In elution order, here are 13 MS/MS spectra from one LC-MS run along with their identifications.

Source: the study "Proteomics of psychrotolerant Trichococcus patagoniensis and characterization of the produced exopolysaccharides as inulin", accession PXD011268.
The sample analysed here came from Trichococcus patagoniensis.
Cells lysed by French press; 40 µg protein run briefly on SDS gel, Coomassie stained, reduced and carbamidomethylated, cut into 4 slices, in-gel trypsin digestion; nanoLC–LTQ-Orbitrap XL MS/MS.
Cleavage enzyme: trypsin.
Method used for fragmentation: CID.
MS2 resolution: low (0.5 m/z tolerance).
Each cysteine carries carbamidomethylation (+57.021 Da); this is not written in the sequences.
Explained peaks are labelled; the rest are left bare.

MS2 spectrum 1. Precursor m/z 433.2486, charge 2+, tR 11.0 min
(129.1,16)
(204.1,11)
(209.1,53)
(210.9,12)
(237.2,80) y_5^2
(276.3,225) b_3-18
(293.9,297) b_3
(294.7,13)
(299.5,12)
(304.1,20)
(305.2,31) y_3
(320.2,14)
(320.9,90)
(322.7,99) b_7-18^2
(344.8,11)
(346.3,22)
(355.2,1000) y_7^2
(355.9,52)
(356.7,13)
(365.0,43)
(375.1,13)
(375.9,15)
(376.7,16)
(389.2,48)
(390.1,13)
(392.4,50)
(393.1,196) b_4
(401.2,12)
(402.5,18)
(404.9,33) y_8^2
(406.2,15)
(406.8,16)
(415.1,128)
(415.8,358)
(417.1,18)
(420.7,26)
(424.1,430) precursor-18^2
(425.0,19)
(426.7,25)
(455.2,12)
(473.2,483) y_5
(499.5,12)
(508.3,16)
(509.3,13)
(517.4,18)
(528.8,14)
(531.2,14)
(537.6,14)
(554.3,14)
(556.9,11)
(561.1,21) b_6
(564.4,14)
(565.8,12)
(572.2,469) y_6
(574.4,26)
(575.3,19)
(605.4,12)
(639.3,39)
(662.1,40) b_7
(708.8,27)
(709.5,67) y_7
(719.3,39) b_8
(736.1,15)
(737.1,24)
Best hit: GVHVPATGK
Estimated probability: 99%
PTMs: none | Chemical formula: C38H64N12O11

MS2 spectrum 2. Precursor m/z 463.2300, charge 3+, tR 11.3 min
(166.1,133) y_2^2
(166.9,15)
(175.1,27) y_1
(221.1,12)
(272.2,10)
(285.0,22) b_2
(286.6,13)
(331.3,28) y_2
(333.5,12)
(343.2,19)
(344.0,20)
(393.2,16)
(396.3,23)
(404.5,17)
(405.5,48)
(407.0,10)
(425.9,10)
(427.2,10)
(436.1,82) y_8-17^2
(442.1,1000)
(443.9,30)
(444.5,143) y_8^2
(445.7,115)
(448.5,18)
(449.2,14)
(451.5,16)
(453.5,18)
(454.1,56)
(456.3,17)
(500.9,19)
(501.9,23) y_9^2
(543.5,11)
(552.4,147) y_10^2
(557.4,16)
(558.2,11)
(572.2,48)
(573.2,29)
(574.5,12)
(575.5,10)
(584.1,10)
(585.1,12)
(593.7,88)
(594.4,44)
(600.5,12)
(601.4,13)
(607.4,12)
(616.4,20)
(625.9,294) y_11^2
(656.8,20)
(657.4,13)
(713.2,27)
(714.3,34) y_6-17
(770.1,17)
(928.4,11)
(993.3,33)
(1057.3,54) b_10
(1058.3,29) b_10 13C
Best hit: HM[Oxidation]TDGVLATDRR
Estimated probability: 99%
PTMs: oxidation on M2 | Chemical formula: C55H94N20O20S

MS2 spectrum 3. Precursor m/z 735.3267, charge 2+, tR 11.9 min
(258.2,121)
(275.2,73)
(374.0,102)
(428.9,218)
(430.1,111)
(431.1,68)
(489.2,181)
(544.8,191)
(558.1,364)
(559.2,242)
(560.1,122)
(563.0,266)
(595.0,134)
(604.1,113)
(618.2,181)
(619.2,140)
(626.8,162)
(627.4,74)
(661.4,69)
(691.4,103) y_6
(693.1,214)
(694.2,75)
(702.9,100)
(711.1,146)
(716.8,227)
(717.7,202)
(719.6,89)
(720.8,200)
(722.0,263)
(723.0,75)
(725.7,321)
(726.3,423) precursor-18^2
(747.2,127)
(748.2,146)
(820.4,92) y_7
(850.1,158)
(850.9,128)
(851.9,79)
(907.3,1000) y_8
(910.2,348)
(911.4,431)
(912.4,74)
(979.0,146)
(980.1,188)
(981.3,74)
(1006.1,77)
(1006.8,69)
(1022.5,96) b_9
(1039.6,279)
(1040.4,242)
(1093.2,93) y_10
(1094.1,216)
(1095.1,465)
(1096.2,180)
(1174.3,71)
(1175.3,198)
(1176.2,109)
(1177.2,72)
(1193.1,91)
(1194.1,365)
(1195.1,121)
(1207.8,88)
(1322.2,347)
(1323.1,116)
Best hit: VYNSVSENEDASR
Estimated probability: 99%
PTMs: none | Chemical formula: C59H92N18O26

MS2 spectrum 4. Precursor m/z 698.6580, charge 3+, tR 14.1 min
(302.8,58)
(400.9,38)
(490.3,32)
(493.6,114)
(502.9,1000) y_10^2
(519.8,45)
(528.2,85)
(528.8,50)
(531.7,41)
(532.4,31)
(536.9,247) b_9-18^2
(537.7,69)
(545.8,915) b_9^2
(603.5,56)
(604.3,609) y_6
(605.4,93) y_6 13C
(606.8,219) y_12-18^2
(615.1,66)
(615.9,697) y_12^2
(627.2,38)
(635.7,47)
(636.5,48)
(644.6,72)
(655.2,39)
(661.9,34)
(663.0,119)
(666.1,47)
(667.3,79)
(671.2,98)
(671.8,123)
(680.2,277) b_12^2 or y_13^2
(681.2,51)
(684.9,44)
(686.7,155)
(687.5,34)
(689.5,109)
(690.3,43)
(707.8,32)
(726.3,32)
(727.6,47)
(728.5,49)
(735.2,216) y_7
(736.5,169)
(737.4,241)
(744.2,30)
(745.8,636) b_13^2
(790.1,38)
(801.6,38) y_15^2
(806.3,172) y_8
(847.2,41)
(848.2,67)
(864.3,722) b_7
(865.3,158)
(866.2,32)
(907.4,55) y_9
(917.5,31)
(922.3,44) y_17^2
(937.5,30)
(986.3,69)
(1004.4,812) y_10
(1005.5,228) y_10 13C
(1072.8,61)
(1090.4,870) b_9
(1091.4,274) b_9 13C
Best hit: YSNKENQPEPTAMPSSGTR
Estimated probability: 99%
PTMs: none | Chemical formula: C86H136N26O33S

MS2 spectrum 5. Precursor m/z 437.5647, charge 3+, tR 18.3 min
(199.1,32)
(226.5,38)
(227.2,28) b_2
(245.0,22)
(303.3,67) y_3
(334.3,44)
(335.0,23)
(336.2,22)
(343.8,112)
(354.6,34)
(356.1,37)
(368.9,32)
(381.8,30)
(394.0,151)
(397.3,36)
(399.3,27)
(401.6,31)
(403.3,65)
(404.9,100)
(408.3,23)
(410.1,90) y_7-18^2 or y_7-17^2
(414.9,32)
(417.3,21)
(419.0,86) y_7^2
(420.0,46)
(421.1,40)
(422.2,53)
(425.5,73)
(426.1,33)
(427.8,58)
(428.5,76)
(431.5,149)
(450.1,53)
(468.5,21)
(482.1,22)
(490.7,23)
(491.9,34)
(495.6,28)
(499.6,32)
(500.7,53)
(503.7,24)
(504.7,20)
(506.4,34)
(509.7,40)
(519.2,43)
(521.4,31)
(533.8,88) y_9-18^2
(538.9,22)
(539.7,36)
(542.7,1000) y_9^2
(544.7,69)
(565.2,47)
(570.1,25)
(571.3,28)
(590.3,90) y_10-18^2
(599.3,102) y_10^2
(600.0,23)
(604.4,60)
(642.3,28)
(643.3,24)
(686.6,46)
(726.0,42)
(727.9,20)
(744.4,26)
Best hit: LLTM[Oxidation]KEEFAGR
Estimated probability: 99%
PTMs: oxidation on M4 | Chemical formula: C57H95N15O18S

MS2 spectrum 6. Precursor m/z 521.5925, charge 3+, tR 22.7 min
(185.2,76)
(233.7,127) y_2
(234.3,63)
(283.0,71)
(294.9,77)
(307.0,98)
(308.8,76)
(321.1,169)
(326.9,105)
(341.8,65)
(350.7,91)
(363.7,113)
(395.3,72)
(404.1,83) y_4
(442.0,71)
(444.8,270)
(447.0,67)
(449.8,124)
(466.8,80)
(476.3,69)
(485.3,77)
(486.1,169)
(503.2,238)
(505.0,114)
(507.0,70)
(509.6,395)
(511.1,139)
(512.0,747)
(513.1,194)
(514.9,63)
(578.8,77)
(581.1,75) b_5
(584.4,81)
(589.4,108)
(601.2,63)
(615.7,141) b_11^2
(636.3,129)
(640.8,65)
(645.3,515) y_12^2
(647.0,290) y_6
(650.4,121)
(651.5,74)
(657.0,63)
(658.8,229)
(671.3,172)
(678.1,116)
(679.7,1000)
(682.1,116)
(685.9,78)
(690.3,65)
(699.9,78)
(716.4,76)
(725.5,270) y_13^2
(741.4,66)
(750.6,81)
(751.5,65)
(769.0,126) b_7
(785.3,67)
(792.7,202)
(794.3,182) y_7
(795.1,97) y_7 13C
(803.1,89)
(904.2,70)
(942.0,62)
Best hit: LCVHASTFDQAVSK
Estimated probability: 99%
PTMs: only the fixed ones | Chemical formula: C67H107N19O22S

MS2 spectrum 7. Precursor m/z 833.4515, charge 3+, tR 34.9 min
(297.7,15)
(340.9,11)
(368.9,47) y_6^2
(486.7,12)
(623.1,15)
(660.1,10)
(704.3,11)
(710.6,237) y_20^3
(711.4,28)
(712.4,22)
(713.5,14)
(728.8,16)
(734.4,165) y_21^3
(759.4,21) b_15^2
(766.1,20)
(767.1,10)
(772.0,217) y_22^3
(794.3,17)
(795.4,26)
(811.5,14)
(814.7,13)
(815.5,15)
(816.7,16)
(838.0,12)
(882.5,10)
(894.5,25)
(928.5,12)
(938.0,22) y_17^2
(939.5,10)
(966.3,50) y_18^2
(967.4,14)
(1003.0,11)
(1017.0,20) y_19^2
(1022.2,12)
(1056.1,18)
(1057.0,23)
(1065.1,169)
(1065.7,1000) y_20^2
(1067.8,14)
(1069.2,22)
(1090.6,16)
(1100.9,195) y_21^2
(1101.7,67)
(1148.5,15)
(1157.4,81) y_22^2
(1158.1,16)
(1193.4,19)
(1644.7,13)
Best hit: LAIAPTGSISYVNETSASLHPITR
Estimated probability: 99%
PTMs: none | Chemical formula: C110H180N30O36

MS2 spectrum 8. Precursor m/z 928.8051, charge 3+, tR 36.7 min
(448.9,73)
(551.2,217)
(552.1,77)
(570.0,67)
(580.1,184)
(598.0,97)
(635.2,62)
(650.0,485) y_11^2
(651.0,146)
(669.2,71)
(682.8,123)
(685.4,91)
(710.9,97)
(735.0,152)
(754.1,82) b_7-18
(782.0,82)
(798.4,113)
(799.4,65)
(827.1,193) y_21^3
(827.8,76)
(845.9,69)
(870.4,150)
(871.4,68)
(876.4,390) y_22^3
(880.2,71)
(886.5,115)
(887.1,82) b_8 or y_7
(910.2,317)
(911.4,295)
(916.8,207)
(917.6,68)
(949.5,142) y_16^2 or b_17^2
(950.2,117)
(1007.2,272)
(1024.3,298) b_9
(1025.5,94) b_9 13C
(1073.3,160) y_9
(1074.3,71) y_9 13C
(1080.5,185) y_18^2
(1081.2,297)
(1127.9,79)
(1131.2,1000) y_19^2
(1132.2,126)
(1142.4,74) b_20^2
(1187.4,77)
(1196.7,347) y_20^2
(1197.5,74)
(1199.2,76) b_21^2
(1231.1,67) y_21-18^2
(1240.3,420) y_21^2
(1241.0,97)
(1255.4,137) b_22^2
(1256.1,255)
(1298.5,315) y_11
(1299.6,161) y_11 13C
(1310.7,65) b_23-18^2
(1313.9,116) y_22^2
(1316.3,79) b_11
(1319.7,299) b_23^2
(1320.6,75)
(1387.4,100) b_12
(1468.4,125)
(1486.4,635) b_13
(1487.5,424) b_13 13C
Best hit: GTFSMTFDHYEAVPKSVQEEIIKK
Estimated probability: 99%
PTMs: none | Chemical formula: C126H194N30O39S

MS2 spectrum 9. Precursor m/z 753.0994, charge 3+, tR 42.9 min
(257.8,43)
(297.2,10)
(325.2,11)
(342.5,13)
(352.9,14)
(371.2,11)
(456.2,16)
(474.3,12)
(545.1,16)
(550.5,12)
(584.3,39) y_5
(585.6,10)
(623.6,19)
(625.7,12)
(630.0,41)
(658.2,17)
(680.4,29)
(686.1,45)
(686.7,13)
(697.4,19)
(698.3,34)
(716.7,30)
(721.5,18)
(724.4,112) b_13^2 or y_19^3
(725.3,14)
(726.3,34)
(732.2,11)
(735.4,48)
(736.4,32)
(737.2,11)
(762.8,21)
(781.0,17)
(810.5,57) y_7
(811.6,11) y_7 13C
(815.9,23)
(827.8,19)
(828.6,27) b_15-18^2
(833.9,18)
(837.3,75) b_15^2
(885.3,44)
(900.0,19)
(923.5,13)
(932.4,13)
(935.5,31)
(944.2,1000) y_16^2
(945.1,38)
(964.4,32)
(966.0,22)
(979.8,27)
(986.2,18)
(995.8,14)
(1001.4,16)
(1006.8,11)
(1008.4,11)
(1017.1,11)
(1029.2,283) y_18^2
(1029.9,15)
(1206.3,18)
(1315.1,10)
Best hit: SLGLPYQTTMNKIILPQAIR
Estimated probability: 90%
PTMs: none | Chemical formula: C102H173N27O28S

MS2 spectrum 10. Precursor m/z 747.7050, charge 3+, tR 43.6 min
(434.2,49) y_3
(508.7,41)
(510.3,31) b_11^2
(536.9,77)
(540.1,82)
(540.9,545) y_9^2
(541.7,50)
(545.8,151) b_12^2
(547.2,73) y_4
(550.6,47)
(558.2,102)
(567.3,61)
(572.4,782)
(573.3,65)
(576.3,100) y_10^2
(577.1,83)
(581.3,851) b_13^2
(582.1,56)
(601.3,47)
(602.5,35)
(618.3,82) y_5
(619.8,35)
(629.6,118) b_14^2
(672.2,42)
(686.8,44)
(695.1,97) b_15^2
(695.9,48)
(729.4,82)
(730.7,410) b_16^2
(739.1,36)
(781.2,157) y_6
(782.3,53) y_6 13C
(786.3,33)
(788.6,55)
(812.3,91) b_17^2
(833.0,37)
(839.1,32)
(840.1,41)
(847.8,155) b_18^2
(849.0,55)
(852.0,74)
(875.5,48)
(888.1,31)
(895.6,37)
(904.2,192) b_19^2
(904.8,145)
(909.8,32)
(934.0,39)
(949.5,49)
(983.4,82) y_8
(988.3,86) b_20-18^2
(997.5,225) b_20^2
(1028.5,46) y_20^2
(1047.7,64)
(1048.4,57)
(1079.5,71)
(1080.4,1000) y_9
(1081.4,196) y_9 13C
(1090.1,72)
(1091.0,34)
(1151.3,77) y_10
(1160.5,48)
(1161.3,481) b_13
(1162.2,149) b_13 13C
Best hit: ANSGHPGLPMGAAPMAYALWTK
Estimated probability: 99%
PTMs: none | Chemical formula: C101H153N27O27S2

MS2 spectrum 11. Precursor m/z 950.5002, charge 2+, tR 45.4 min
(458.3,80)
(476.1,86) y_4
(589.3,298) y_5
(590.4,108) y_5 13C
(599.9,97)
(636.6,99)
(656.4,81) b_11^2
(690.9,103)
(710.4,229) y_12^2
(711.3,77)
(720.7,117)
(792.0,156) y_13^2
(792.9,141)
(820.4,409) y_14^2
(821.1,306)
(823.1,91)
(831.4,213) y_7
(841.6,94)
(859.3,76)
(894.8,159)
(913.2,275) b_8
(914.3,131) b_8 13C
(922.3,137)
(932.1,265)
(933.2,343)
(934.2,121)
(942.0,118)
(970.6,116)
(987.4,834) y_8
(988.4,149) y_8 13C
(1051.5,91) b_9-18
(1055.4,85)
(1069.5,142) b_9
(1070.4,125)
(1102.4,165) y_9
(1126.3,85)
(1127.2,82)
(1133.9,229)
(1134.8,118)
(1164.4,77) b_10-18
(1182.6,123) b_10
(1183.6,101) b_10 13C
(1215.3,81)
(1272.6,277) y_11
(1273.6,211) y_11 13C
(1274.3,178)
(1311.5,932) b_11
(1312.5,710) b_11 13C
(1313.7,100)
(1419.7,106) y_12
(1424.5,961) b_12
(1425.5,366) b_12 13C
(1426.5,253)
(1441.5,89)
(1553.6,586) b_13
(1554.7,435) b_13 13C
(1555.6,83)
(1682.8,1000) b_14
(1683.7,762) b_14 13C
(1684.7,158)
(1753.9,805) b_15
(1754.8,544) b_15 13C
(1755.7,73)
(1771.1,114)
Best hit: LFGYFGLDRIEIEEAK
Estimated probability: 99%
PTMs: none | Chemical formula: C89H134N20O26

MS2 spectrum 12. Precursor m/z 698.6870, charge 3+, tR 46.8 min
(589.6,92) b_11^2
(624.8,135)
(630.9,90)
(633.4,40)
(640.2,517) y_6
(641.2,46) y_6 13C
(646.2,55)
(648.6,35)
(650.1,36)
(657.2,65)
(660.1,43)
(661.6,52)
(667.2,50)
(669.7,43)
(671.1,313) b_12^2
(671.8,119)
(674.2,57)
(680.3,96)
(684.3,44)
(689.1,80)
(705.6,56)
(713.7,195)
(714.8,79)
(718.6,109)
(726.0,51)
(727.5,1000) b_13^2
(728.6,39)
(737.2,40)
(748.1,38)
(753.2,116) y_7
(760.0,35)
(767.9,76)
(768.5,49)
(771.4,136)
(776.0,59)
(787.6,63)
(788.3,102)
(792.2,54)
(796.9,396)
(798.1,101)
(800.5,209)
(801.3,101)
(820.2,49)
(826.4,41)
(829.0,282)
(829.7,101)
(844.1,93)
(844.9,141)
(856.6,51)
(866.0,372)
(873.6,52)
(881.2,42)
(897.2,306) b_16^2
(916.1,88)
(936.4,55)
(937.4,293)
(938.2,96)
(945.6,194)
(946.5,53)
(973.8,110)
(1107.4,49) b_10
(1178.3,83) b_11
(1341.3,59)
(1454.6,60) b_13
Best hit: GYGIMAHTFEAYLPELPGK
Estimated probability: 90%
PTMs: none | Chemical formula: C98H144N22O27S

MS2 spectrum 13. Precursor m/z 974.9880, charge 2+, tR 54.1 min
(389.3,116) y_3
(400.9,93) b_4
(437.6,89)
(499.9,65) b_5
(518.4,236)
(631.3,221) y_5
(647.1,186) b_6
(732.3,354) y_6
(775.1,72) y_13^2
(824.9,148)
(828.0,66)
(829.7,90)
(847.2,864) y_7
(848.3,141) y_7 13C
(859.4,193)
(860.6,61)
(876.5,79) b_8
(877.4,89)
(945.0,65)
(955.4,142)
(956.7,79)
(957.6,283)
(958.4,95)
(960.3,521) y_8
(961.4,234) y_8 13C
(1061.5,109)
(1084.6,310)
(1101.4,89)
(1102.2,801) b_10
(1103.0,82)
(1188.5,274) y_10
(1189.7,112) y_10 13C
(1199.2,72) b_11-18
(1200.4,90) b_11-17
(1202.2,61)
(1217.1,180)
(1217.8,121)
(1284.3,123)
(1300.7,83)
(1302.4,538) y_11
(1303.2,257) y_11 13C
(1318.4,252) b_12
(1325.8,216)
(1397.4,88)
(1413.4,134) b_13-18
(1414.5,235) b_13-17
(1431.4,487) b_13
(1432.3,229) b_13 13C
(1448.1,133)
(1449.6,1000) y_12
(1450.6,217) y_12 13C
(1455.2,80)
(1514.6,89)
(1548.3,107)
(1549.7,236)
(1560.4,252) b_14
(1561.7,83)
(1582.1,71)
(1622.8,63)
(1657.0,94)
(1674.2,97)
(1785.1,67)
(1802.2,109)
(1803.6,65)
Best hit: GDEVVFNDIIDTLENQK
Estimated probability: 99%
PTMs: none | Chemical formula: C84H133N21O32